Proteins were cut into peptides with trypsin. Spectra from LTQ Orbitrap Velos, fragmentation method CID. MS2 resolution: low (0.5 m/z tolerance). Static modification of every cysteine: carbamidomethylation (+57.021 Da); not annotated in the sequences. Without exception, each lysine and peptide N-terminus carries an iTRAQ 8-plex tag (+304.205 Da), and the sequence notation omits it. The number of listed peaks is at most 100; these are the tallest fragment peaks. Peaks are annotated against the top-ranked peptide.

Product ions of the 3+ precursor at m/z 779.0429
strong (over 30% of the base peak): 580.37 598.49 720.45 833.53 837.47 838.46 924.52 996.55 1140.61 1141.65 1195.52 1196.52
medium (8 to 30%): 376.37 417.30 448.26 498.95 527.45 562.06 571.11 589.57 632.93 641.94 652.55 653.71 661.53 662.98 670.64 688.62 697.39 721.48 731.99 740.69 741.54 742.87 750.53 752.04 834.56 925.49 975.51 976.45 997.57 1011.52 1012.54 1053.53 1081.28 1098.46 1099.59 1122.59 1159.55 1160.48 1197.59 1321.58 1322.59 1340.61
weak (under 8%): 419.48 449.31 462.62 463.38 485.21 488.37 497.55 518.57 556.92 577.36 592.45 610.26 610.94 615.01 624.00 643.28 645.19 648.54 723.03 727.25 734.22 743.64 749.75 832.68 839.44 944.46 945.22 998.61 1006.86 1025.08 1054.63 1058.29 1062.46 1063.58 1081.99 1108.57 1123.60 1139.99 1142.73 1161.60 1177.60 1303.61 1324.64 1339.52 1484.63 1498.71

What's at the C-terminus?
R, that is, arginine.

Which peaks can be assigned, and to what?
b1 = 376.37, b5++ = 417.30, y3 = 448.26, b2 = 463.38, b6++ = 498.95, b7++ = 527.45, y4 = 577.36, b3 = 592.45, y10++ = 598.49, y11-H2O++ = 632.93, y11++ = 641.94, y12-H2O++ = 661.53, b10++ = 662.98, y12++ = 670.64, b11-H2O++ = 697.39, b4 = 720.45, b4 isotope = 721.48, y13-H2O++ = 742.87, y13++ = 752.04, b5 = 833.53, b5 isotope = 834.56, y6 = 837.47, y6 isotope = 838.46, y7 = 924.52, y7 isotope = 925.49, b15++ = 944.46, b6 = 996.55, b6 isotope = 997.57, y8 = 1011.52, y8 isotope = 1012.54, b7 = 1053.53, b7 isotope = 1054.63, b17++ = 1081.28, y9 = 1098.46, y9 isotope = 1099.59, b8-H2O = 1122.59, b8 = 1140.61, b8 isotope = 1141.65, y10-H2O = 1177.60, y10 = 1195.52, y10 isotope = 1196.52, b10 = 1324.64, b12 = 1498.71

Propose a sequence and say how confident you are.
{"ASEQIYGSPSSSPYECLR": "99%"}